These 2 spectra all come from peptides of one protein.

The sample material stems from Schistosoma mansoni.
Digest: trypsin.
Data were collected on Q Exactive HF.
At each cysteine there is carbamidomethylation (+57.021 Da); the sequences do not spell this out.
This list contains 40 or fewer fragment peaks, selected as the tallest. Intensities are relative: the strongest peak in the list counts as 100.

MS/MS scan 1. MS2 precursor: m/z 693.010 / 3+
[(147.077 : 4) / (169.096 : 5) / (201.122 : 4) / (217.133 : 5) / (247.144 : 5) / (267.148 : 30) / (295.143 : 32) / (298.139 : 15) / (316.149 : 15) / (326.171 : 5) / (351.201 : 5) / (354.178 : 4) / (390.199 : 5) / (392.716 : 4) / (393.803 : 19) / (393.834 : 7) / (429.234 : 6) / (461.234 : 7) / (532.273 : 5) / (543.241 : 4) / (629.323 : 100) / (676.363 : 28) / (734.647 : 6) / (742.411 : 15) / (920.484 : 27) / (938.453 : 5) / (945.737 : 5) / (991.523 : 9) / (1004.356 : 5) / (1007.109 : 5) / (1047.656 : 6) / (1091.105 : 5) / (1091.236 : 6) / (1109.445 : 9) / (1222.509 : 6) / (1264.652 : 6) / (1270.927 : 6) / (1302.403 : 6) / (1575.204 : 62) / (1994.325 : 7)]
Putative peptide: DSLLFEECDILIPAANEK
How sure: secure
Assigned peaks:
[(147.077 : 4) [unassigned] / (169.096 : 5) [unassigned] / (201.122 : 4) [unassigned] / (217.133 : 5) [unassigned] / (247.144 : 5) [unassigned] / (267.148 : 30) [unassigned] / (295.143 : 32) [unassigned] / (298.139 : 15) [b3-H2O] / (316.149 : 15) [b3] / (326.171 : 5) [unassigned] / (351.201 : 5) [unassigned] / (354.178 : 4) [internal PAAN] / (390.199 : 5) [y3] / (392.716 : 4) [unassigned] / (393.803 : 19) [unassigned] / (393.834 : 7) [unassigned] / (429.234 : 6) [b4] / (461.234 : 7) [y4] / (532.273 : 5) [y5] / (543.241 : 4) [unassigned] / (629.323 : 100) [y6] / (676.363 : 28) [unassigned] / (734.647 : 6) [unassigned] / (742.411 : 15) [y7] / (920.484 : 27) [unassigned] / (938.453 : 5) [unassigned] / (945.737 : 5) [unassigned] / (991.523 : 9) [unassigned] / (1004.356 : 5) [unassigned] / (1007.109 : 5) [unassigned] / (1047.656 : 6) [unassigned] / (1091.105 : 5) [unassigned] / (1091.236 : 6) [unassigned] / (1109.445 : 9) [b9] / (1222.509 : 6) [unassigned] / (1264.652 : 6) [unassigned] / (1270.927 : 6) [unassigned] / (1302.403 : 6) [unassigned] / (1575.204 : 62) [unassigned] / (1994.325 : 7) [unassigned]]

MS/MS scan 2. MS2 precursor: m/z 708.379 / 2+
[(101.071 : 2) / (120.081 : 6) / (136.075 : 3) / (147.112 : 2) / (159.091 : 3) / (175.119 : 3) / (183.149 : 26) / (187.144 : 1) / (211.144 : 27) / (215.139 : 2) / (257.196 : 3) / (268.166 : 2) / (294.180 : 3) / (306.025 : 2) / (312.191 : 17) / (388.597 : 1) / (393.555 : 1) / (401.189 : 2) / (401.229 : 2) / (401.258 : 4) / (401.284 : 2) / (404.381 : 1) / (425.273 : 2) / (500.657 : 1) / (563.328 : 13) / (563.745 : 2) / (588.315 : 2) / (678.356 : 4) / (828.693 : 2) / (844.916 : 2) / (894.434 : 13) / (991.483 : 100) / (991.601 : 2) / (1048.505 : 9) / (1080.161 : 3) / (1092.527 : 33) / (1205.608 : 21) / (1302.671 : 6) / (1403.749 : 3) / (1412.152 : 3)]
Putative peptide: IPITPSEDFQLR
How sure: secure
Assigned peaks:
[(101.071 : 2) [Imm-Q] / (120.081 : 6) [Imm-F] / (136.075 : 3) [unassigned] / (147.112 : 2) [unassigned] / (159.091 : 3) [unassigned] / (175.119 : 3) [y1] / (183.149 : 26) [a2] / (187.144 : 1) [internal IT-CO] / (211.144 : 27) [b2] / (215.139 : 2) [internal IT] / (257.196 : 3) [unassigned] / (268.166 : 2) [unassigned] / (294.180 : 3) [internal PIT-H2O] / (306.025 : 2) [unassigned] / (312.191 : 17) [internal PIT] / (388.597 : 1) [unassigned] / (393.555 : 1) [unassigned] / (401.189 : 2) [unassigned] / (401.229 : 2) [unassigned] / (401.258 : 4) [unassigned] / (401.284 : 2) [unassigned] / (404.381 : 1) [unassigned] / (425.273 : 2) [b4] / (500.657 : 1) [unassigned] / (563.328 : 13) [y4] / (563.745 : 2) [unassigned] / (588.315 : 2) [unassigned] / (678.356 : 4) [y5] / (828.693 : 2) [unassigned] / (844.916 : 2) [unassigned] / (894.434 : 13) [y7] / (991.483 : 100) [y8] / (991.601 : 2) [unassigned] / (1048.505 : 9) [unassigned] / (1080.161 : 3) [unassigned] / (1092.527 : 33) [y9] / (1205.608 : 21) [y10] / (1302.671 : 6) [y11] / (1403.749 : 3) [unassigned] / (1412.152 : 3) [unassigned]]

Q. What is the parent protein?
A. Glutamate dehydrogenase (G4LYZ1).

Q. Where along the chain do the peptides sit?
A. DSLLFEECDILIPAANEK (345-362), IPITPSEDFQLR (458-469).

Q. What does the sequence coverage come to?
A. The peptides cover 30 of the 473 residues, i.e. 6%.